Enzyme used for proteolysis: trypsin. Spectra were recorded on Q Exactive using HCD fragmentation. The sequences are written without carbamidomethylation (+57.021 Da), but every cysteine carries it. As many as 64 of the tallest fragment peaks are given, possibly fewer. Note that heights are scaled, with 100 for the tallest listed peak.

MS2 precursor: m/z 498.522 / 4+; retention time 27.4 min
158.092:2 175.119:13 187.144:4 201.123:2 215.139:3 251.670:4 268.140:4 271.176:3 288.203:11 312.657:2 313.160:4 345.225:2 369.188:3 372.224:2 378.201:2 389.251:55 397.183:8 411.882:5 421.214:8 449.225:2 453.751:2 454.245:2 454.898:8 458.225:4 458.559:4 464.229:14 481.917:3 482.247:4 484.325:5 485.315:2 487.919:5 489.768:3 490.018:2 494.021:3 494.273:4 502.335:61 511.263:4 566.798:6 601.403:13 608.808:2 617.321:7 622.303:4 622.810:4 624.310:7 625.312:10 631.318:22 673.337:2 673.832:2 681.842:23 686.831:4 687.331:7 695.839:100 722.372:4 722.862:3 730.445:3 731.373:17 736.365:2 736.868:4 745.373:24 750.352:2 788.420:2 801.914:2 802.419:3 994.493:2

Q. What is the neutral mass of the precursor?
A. 1990.059 Da, i.e. (m/z − 1.00728) × 4.

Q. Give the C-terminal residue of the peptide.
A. Arginine, symbol R.

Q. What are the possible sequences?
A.
1) [Gln->pyro-Glu]-QREPQKRPEEEVLTLR	confident, 99%

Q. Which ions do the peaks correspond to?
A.
y1-NH3	158.092
y1	175.119
internal LT-CO	187.144
internal LT	215.139
y4++	251.670
b2	268.140
y2-NH3	271.176
y2	288.203
a3	369.188
y3-NH3	372.224
b9+++	378.201
y3	389.251
b3	397.183
b10+++	421.214
b7++	453.751
b11+++	464.229
y4-H2O	484.325
precursor-H2O++++	494.021
precursor-H2O++++ 13C	494.273
y4	502.335
internal REPQ	511.263
b9++	566.798
y5	601.403
b10-NH3++	622.810
b10++	631.318
b11-H2O++	686.831
b11-NH3++	687.331
b11++	695.839
y6	730.445
b12-H2O++	736.365
b12-H2O++ 13C	736.868
b12++	745.373
b13++	801.914
b13++ 13C	802.419

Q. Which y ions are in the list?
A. y1, y2, y3, y4, y5 and y6.

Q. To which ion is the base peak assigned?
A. For m/z 695.839, the assignment is b11++: the first 11 residues (QREPQKRPEEE), charge 2+.

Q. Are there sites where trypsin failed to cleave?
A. n = 2; after R2 and K6.